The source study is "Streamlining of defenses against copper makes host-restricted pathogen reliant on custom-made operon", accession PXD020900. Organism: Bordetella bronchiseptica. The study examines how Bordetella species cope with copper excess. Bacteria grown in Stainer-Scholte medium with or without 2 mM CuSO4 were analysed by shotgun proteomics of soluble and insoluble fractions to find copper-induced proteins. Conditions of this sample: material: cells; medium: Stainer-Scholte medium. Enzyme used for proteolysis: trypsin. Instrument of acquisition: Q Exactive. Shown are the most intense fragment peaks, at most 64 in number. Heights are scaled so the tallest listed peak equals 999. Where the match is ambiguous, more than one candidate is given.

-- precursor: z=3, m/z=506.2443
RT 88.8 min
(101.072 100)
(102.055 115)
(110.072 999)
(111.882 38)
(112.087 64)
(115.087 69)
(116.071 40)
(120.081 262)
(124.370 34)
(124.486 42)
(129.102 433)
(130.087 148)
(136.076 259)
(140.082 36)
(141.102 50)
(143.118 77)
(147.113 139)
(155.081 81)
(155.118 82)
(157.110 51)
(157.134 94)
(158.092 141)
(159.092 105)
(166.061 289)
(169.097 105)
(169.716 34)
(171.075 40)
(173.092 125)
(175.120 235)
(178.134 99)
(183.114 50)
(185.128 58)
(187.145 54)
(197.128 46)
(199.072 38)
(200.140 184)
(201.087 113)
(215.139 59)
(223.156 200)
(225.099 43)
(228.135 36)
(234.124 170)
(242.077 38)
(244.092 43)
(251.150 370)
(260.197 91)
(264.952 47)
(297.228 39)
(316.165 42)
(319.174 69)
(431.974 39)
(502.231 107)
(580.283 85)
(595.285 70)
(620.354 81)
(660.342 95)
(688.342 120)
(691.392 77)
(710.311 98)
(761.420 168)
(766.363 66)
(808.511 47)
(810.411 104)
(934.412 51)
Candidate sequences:
1. NLQGGLSHDFESGR	0.90
Modifications: none
Elemental formula: C63H97N21O23
Calculated mass: 1515.7066 Da
Precursor mass error: +2.9 ppm
Matched intensity: 34%
Cleavages seen: 6 of 13
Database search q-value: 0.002
Source protein: Outer membrane ligand binding protein (bipA, A0A0R4J8N5)
Location: 145-158
Observed mass: 1515.711 Da
Stretches of unproven order: N1-L2, Q3-L6, S7-H8, F10-E11, S12-G13
Annotated peaks: imm. Q at 101.072, imm. E at 102.055, imm. H at 110.072, imm. R-NH3 at 112.087, imm. F at 120.081, y1-H2O at 157.110, y1-NH3 at 158.092, y1 at 175.120, a2 at 200.140, b2 at 228.135, y3 at 319.174, y5 at 595.285, y6 at 710.311, y8 at 934.412